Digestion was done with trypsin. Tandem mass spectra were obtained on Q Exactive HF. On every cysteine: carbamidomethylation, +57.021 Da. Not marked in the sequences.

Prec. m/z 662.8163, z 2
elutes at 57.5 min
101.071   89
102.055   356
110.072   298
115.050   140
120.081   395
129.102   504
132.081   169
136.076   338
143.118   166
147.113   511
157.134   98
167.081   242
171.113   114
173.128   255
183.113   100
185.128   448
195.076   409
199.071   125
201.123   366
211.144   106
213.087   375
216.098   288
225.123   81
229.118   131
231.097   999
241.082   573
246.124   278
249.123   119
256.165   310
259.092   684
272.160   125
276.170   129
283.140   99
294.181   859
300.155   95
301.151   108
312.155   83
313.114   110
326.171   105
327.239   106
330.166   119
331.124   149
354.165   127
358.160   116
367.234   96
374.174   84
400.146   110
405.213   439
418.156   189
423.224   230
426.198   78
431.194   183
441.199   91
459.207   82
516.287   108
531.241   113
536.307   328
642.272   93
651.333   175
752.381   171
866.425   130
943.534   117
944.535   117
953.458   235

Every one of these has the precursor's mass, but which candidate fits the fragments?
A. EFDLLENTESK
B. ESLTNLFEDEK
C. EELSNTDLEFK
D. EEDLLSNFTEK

C (EELSNTDLEFK).

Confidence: confident, 99%
Annotation:
231.10	a2
294.18	y2
259.09	b2
241.08	b2-H2O
147.11	y1
129.10	y1-H2O
405.21	y3-H2O
120.08	imm. F
201.12	int(LS)
102.06	a1
536.31	y4
216.10	int(NT)
173.13	int(LS-CO)
953.46	y8
423.22	y3
418.16	int(SNTD)
651.33	y5
752.38	y6
331.12	int(NTD)
229.12	int(DL)
866.43	y7
276.17	y2-H2O
354.17	b3-H2O
330.17	int(ELS)
358.16	int(DLE)
313.11	int(NTD-H2O)
326.17	y5^2+
183.11	int(LS-H2O)
441.20	b4-H2O
312.16	int(ELS-H2O)
459.21	b4